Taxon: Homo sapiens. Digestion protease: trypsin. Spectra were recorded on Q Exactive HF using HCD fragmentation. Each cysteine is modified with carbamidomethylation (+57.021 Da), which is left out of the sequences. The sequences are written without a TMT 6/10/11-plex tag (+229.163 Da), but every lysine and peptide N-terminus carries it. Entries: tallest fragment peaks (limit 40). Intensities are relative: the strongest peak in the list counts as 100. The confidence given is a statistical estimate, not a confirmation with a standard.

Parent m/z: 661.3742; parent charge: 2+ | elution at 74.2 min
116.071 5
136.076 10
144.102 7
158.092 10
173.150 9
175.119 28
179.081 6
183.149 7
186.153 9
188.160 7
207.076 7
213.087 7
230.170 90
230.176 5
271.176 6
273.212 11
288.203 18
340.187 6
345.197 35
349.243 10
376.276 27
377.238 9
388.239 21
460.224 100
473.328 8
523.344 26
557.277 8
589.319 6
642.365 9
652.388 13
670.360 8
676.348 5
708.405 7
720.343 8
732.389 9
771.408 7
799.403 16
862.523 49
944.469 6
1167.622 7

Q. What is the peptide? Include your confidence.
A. DDPLEFK (prob. 99%)

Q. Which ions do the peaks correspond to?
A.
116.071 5 unknown
136.076 10 unknown
144.102 7 unknown
158.092 10 unknown
173.150 9 unknown
175.119 28 unknown
179.081 6 unknown
183.149 7 unknown
186.153 9 unknown
188.160 7 unknown
207.076 7 unknown
213.087 7 int. DP
230.170 90 tag ion
230.176 5 unknown
271.176 6 unknown
273.212 11 unknown
288.203 18 unknown
340.187 6 int. PLE
345.197 35 b_1
349.243 10 unknown
376.276 27 y_1
377.238 9 unknown
388.239 21 unknown
460.224 100 b_2
473.328 8 unknown
523.344 26 y_2
557.277 8 b_3
589.319 6 unknown
642.365 9 a_4
652.388 13 y_3
670.360 8 b_4
676.348 5 unknown
708.405 7 unknown
720.343 8 unknown
732.389 9 unknown
771.408 7 a_5
799.403 16 b_5
862.523 49 y_5
944.469 6 unknown
1167.622 7 unknown

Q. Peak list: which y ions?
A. y1, y2, y3 and y5.

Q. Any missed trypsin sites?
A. Zero.